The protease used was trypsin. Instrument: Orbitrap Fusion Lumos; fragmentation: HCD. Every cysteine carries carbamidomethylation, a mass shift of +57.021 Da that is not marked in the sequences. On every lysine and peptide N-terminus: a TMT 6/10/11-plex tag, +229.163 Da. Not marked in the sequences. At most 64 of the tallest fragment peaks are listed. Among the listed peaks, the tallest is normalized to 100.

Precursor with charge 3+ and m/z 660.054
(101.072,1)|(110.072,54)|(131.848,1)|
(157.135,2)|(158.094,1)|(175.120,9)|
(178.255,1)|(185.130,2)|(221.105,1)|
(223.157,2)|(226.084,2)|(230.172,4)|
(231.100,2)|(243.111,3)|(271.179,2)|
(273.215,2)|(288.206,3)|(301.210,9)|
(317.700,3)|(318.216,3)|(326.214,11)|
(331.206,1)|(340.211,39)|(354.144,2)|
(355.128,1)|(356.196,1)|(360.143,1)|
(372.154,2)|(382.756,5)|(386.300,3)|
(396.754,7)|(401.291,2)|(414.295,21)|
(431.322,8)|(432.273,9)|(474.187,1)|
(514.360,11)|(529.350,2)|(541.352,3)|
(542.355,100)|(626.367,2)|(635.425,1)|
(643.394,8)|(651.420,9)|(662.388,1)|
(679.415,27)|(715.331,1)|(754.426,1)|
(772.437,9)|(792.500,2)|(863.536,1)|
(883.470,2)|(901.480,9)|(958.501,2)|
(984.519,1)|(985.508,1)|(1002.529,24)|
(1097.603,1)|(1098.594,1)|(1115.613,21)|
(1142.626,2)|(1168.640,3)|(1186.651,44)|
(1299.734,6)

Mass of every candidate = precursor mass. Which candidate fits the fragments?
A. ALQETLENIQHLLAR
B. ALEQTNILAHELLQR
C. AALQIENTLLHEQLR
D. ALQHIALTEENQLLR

Which one? D, ALQHIALTEENQLLR.

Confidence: 99%
Assigned peaks: 101.072: imm(Q), 110.072: imm(H), 157.135: int. IA-CO, 158.094: y1-NH3, 175.120: y1, 185.130: int. IA, 230.172: intact tag, 231.100: int. TE, 243.111: int. NQ, 271.179: y2-NH3, 273.215: a1, 288.206: y2, 301.210: b1, 331.206: b4-H2O 2+, 340.211: b4 2+, 354.144: int. ENQ-H2O, 356.196: int. NQL, 360.143: int. TEE, 372.154: int. ENQ, 386.300: a2, 396.754: b5 2+, 401.291: y3, 414.295: b2, 432.273: b6 2+, 474.187: int. TEEN, 514.360: a3, 529.350: y4, 542.355: b3, 626.367: y5-NH3, 643.394: y5, 651.420: a4, 662.388: b4-NH3, 679.415: b4, 754.426: y6-H2O, 772.437: y6, 792.500: b5, 863.536: b6, 883.470: y7-H2O, 901.480: y7, 984.519: y8-H2O, 985.508: y8-NH3, 1002.529: y8, 1097.603: y9-H2O, 1098.594: y9-NH3, 1115.613: y9, 1168.640: y10-H2O, 1186.651: y10, 1299.734: y11